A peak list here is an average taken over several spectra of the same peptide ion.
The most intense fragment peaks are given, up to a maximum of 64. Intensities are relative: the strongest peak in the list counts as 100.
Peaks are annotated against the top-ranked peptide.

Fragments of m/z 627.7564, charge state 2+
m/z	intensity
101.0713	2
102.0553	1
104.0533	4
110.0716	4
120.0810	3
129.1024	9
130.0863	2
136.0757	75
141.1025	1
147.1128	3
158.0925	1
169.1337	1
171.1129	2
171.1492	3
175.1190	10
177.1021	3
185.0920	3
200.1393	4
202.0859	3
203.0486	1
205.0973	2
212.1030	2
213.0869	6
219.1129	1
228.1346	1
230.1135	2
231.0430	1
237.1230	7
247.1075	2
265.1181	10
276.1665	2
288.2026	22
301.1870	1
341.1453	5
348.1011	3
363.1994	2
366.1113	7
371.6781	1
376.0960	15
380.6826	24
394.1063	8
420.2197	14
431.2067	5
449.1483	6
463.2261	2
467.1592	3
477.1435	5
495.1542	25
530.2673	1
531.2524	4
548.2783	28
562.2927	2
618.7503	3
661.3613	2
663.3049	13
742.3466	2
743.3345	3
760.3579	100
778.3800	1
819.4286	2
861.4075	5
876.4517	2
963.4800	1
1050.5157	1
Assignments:
- y7, 760.36
- immonium Y, 136.08
- y5, 548.28
- b4, 495.15
- y7(2+), 380.68
- b3-H2O, 376.10
- y4, 420.22
- y6, 663.30
- internal YT, 265.12
- y1, 175.12
- b3, 394.11
- internal YT-CO, 237.12
- a3, 366.11
- internal PD, 213.09
- y8, 861.41
- b4-H2O, 477.14
- internal PDQ, 341.15
- y8(2+), 431.21
- y5-NH3, 531.25
- y7-NH3, 743.33
- prec-H2O(2+), 618.75
- a4, 467.16
- internal PD-CO, 185.09
- immonium Q, 101.07
- y2, 276.17
- y3, 363.20
- internal YT-H2O, 247.11
- y7-H2O, 742.35
- y1-NH3, 158.09
- a2, 203.05
- b2, 231.04
- y5-H2O, 530.27
- y7-H2O(2+), 371.68
Proposed sequence: C[Pyro-carbamidomethyl]SYTPDQGSTR 0.99
Modifications: cyclised carbamidomethylation on C1
Theoretical neutral mass: 1253.4983 Da
Matched intensity: 80%
Bond coverage: 9 of 10
Protein: Bifunctional aspartokinase/homoserine dehydrogenase 2 (metL, P00562)
Protein positions: 287-297
Organism: Escherichia coli
Order not fixed by the main ion series: C1-S2

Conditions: Species of origin: Escherichia coli. Fragmentation mode: HCD.